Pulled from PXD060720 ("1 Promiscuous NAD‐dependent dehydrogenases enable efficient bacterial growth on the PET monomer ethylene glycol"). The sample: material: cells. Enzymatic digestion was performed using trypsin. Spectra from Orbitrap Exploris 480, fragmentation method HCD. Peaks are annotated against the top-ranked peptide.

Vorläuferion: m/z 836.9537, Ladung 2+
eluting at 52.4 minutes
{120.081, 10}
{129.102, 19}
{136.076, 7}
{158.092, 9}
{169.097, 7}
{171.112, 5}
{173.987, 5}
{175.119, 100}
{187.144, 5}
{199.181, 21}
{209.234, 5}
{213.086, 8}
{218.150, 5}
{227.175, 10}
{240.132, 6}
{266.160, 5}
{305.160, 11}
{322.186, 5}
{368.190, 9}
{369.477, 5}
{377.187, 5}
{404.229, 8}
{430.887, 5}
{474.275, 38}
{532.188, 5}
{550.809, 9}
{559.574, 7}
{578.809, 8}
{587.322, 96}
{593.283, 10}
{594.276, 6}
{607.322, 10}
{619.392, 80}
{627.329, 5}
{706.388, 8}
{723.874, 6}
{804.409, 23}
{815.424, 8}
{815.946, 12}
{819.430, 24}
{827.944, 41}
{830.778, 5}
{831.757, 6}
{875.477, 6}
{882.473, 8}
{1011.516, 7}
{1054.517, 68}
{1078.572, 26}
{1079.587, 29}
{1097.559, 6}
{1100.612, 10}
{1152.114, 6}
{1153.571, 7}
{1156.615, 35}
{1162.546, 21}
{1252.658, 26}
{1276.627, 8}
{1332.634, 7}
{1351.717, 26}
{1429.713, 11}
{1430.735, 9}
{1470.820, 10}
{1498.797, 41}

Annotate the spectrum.
175.119 y1 | 322.186 y2 | 619.392 y5 | 474.275 y8^2 | 587.322 y10^2 | 723.874 y13^2 | 227.175 b2 | 882.473 b8 | 1054.517 b10 | 1153.571 b11 | 1252.658 b12 | 1351.717 b13 | 1498.797 b14 | 158.092 y1-NH3 | 305.160 y2-NH3 | 404.229 y3-NH3 | 1156.615 y10-NH3 | 578.809 y10-NH3^2 | 1429.713 y13-NH3 | 199.181 a2 | 827.944 parent-H2O^2 | 171.112 internal LG | 120.081 imm F

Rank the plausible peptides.
ILGSEPERGDVVVFR - 99%

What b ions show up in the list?
b2, b8, b10, b11, b12, b13 and b14.

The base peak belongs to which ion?
What appears at m/z 175.119 is y1, namely the last residue (R), charge 1+.

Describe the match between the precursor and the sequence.
Since the calculated m/z is 836.9545, the error works out to -0.9 ppm.

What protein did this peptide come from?
Signal peptidase I (Pden_0420, A1AZ40), residues 79 to 93.